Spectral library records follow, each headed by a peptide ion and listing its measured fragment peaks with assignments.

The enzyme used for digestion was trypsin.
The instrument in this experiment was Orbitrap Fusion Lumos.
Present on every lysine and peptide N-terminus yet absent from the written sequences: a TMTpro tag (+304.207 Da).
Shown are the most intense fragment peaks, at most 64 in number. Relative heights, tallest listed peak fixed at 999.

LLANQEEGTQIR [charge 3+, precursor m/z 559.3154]
[141.066, 18]
[158.092, 30] [y1-NH3]
[175.119, 118] [y1]
[186.087, 68] [AN internal]
[226.082, 38]
[226.814, 72]
[226.830, 57]
[241.082, 49]
[243.109, 34] [NQ internal]
[269.124, 36] [GTQ-H2O internal]
[271.176, 32] [y2-NH3]
[287.135, 36] [GTQ internal]
[288.203, 76] [y2]
[297.119, 41]
[301.713, 39]
[305.214, 64] [whole tag]
[325.667, 28]
[338.098, 24]
[358.737, 26]
[381.140, 65]
[382.208, 26]
[390.304, 116] [a1]
[398.167, 28]
[399.234, 50] [y3-NH3]
[409.135, 29]
[416.177, 17] [EGTQ internal]
[416.260, 81] [y3]
[417.296, 53]
[418.299, 737] [b1]
[422.764, 49]
[471.735, 57] [y8-H2O++]
[478.772, 25]
[503.388, 36] [a2]
[517.309, 80] [y4]
[520.244, 25]
[530.380, 48]
[531.383, 999] [b2]
[556.319, 42] [y5-H2O]
[574.330, 551] [y5]
[574.425, 45] [a3]
[601.418, 35]
[602.419, 604] [b3]
[619.445, 46]
[667.349, 15]
[685.362, 167] [y6-H2O]
[686.357, 33]
[688.469, 18] [a4]
[703.373, 580] [y6]
[716.463, 203] [b4]
[733.488, 15]
[745.395, 19]
[796.393, 26]
[814.404, 91] [y7-H2O]
[827.496, 35] [b5-NH3]
[832.414, 358] [y7]
[842.403, 30]
[844.522, 28] [b5]
[925.438, 54]
[942.467, 20] [y8-H2O]
[943.445, 74] [y8-NH3]
[956.536, 13] [b6-NH3]
[960.476, 72] [y8]
[1068.461, 23]
[1074.518, 20] [y9]
Certainty: firm, 99%

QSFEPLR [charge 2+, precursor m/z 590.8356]
[175.119, 260] [y1]
[225.043, 142]
[226.119, 74]
[226.812, 208]
[226.828, 581]
[232.176, 113]
[239.095, 148]
[253.645, 75]
[273.012, 52]
[279.714, 44]
[305.215, 50] [whole tag]
[359.028, 53]
[368.228, 158] [y3-NH3]
[369.225, 94]
[376.252, 61]
[385.255, 408] [y3]
[418.461, 59]
[430.703, 58]
[433.273, 141] [b1]
[442.270, 67]
[451.319, 124]
[477.297, 284]
[488.287, 53]
[506.283, 179]
[508.341, 159]
[513.309, 83]
[520.303, 92] [b2]
[584.345, 143]
[635.326, 104]
[647.404, 345]
[661.354, 55]
[667.372, 145] [b3]
[701.412, 87]
[706.360, 115]
[718.930, 66]
[745.305, 98]
[748.398, 183] [y6]
[758.445, 67]
[776.447, 405]
[796.414, 286] [b4]
[820.408, 144]
[830.451, 62]
[860.402, 62]
[877.423, 370]
[929.242, 50]
[948.495, 58]
[962.531, 67]
[976.495, 64]
[1002.497, 77]
[1003.504, 115]
[1019.525, 498]
[1020.528, 999]
[1024.537, 251]
[1048.537, 61]
[1049.531, 85]
[1140.431, 60]
[1156.193, 57]
Certainty: good, 90%

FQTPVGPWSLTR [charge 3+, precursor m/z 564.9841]
[217.136, 102]
[226.818, 999]
[232.177, 77]
[233.179, 77]
[236.088, 64]
[254.148, 95] [PVG internal]
[256.143, 102] [PW-CO internal]
[263.968, 71]
[284.138, 96] [PW internal]
[290.675, 80]
[305.213, 224] [whole tag]
[316.208, 117]
[332.194, 115]
[341.159, 61] [GPW internal]
[341.197, 81]
[376.251, 92]
[380.210, 107] [y6++]
[388.287, 89]
[391.263, 71]
[418.297, 95]
[419.256, 971]
[424.288, 219] [a1]
[451.320, 484]
[452.283, 985] [b1]
[466.303, 353]
[469.309, 304]
[476.279, 302] [y4]
[522.303, 179]
[548.334, 122]
[550.297, 669]
[560.373, 212]
[580.345, 893] [b2]
[600.002, 89]
[631.408, 486]
[653.392, 148] [a3]
[662.361, 402] [y5]
[663.377, 589] [b3-H2O]
[672.404, 85]
[676.046, 103]
[681.387, 733] [b3]
[693.446, 145]
[702.445, 737]
[719.725, 197]
[730.037, 88]
[745.498, 74]
[759.407, 341] [y6]
[799.406, 171] [y7-NH3]
[816.434, 967] [y7]
[915.498, 326] [y8]
[932.988, 159]
[990.501, 64]
[998.511, 80]
[999.013, 195]
[1001.029, 123]
[1012.555, 465] [y9]
[1155.932, 82]
Certainty: firm, 99%

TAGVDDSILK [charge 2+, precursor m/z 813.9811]
[226.817, 696]
[226.833, 174]
[230.170, 125]
[232.164, 45]
[232.177, 140]
[251.203, 45]
[305.215, 173] [whole tag]
[388.289, 73]
[406.262, 275] [b1]
[418.299, 54]
[451.320, 536] [y1]
[465.789, 89]
[477.301, 141] [b2]
[480.963, 45]
[507.313, 57]
[534.323, 160] [b3]
[539.308, 93]
[564.403, 324] [y2]
[605.394, 82] [a4]
[614.385, 73]
[617.327, 49]
[633.389, 199] [b4]
[662.371, 87]
[677.490, 90] [y3]
[741.879, 49]
[745.299, 69]
[748.418, 225] [b5]
[764.518, 395] [y4]
[781.423, 50]
[804.923, 89]
[804.990, 112] [precursor-H2O++]
[805.433, 97]
[847.449, 72]
[863.443, 412] [b6]
[879.551, 177] [y5]
[932.470, 70] [b7-H2O]
[950.473, 266] [b7]
[961.963, 50]
[966.498, 502]
[994.578, 159] [y6]
[1035.548, 79]
[1045.553, 101] [b8-H2O]
[1048.067, 50]
[1063.557, 405] [b8]
[1081.537, 118]
[1150.667, 124] [y8]
[1156.014, 60]
[1176.640, 282] [b9]
[1210.572, 81]
[1221.708, 139] [y9]
[1304.719, 54]
[1322.755, 120]
[1366.689, 53]
[1394.792, 90]
[1448.798, 168]
[1452.822, 59]
[1465.822, 489]
[1466.832, 999]
[1468.764, 99]
[1470.839, 229]
[1471.768, 122]
[1472.773, 149]
[1473.751, 69]
[1586.862, 58]
Certainty: firm, 99%

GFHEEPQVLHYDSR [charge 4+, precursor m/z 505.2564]
[110.071, 845] [immonium H]
[115.086, 70]
[175.118, 86] [y1]
[198.123, 64] [PQ-CO internal]
[226.118, 276] [PQ internal]
[226.821, 200]
[231.097, 40]
[245.123, 69] [y2-NH3]
[251.150, 43] [LH internal]
[262.150, 999] [y2]
[267.108, 34] [HE internal]
[273.134, 61]
[297.192, 47]
[309.687, 176]
[323.684, 308] [b3++]
[325.186, 161] [PQV internal]
[337.150, 105]
[339.153, 281] [y5++]
[362.235, 260] [b1]
[377.177, 168] [y3]
[388.205, 384] [b4++]
[408.224, 32]
[416.155, 84] [HYD internal]
[438.729, 86]
[443.722, 58] [b5-H2O++]
[452.726, 761] [b5++]
[481.308, 267] [a2]
[501.253, 332] [b6++]
[509.302, 783] [b2]
[509.766, 261]
[540.238, 449] [y4]
[551.284, 237]
[565.282, 577] [b7++]
[600.818, 71]
[613.300, 49] [y10-H2O++]
[614.817, 148] [b8++]
[618.368, 49] [a3]
[646.362, 155] [b3]
[660.274, 50] [y5-NH3]
[677.298, 601] [y5]
[720.332, 15]
[745.312, 41]
[747.408, 20] [a4]
[775.402, 115] [b4]
[790.381, 297] [y6]
[853.418, 49]
[876.453, 38] [a5]
[889.452, 154] [y7]
[904.446, 270] [b5]
[904.555, 21]
[969.415, 27]
[970.426, 29]
[1017.511, 56] [y8]
[1069.484, 22]
[1114.559, 55] [y9]
[1537.630, 15]
Certainty: firm, 99%